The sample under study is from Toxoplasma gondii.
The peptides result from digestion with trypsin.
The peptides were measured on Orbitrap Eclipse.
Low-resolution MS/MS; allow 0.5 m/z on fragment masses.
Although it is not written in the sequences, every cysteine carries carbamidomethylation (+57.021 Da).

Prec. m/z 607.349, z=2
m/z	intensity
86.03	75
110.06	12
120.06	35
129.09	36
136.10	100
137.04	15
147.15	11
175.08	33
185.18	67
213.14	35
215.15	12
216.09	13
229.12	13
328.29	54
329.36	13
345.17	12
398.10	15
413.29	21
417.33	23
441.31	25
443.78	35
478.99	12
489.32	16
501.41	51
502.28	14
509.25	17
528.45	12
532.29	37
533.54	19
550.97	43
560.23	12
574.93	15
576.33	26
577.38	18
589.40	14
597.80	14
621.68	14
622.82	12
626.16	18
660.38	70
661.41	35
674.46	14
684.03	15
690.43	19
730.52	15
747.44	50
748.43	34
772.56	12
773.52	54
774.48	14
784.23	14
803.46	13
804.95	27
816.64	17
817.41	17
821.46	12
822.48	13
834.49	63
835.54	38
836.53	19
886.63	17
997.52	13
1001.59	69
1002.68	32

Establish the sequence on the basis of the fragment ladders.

Neutral mass 1212.683 Da (precursor m/z 607.349, 2+).

With water plus a proton (19.018) as the starting point, the y ladder from the C-terminus reads:
y1 175.08: +156.06 = R
y3 417.33: +242.25 = a gap consistent with E + L/I, or K/Q + N
y4 532.29: +114.96 = D
y5 660.38: +128.09 = K/Q
y6 773.52: +113.14 = L/I
y7 886.63: +113.11 = L/I
y8 1001.59: +114.96 = D
Delta mass, final y ion to intact peptide (MH+): 212.10 = a gap consistent with D + P, or L/I + V

Take a proton (1.007) as the start and read the b series from the N-terminus:
b2 213.14: +212.13 = a gap consistent with D + P, or L/I + V
b3 328.29: +115.15 = D
b4 441.31: +113.02 = L/I

These singly charged ions give only part of the sequence: [212.13]DLL(K/Q)D[242.25]R. L is written for L/I.

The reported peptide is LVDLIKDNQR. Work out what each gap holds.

LV accounts for the 212.13 gap (calc. 212.152).
NQ accounts for the 242.25 gap (calc. 242.102).
Its calculated mass is 1212.683 Da, and the precursor gives 1212.683.

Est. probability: 0.99
Identified fragments: 660.38 y5, 1001.59 y8, 185.18 a2, 328.29 b3, 773.52 y6, 501.41 y8^2, 550.97 y9^2, 532.29 y4, 213.14 b2, 443.78 y7^2, 661.41 y5 M+1, 175.08 y1, 1002.68 y8 M+1, 441.31 b4, 417.33 y3, 413.29 a4, 886.63 y7, 774.48 y6 M+1